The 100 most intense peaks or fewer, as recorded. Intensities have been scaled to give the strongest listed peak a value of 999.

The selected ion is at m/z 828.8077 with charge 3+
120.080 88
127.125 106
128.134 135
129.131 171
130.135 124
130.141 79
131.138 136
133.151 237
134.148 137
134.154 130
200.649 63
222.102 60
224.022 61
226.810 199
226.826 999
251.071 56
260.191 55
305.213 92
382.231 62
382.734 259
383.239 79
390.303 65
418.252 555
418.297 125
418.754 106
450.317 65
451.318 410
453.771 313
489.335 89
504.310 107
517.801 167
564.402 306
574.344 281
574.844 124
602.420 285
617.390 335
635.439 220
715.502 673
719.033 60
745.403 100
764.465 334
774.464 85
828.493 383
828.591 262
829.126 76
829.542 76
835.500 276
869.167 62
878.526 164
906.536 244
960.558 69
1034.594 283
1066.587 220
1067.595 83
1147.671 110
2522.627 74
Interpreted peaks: Imm-F at 120.080, reporter ion at 127.125, reporter ion at 128.134, reporter ion at 129.131, reporter ion at 130.135, reporter ion at 130.141, reporter ion at 131.138, reporter ion at 133.151, reporter ion at 134.148, reporter ion at 134.154, cleaved tag at 305.213, y1 at 451.318, b2 at 504.310, y2 at 564.402, b3 at 617.390, y3 at 635.439, b4 at 764.465, b5 at 835.500, y5 at 878.526, b6 at 906.536, b7 at 1034.594, y7 at 1066.587, y7 13C at 1067.595, b8 at 1147.671
Rank 1: [TMTpro]-AQLFAAQLVTAGMNEALK[TMTpro] (confidence 0.99)
Modifications: a TMTpro tag on the N-terminus and a TMTpro tag on K18
Elemental formula: C99[13C]14H188N24[15N]4O31S
Matched intensity: 43%
Bond coverage: 12 of 17
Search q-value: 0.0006
Protein: SAM-dependent methyltransferase (Bd3292, Q6MI77)
Protein positions: 128-145
Measured neutral mass: 2483.401 Da

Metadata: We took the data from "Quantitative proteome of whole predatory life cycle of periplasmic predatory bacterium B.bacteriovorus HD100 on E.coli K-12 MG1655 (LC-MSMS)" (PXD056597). In terms of species, the sample is from Bdellovibrio bacteriovorus HD100. Protease for the digest: trypsin. Instrument used: Orbitrap Fusion Lumos.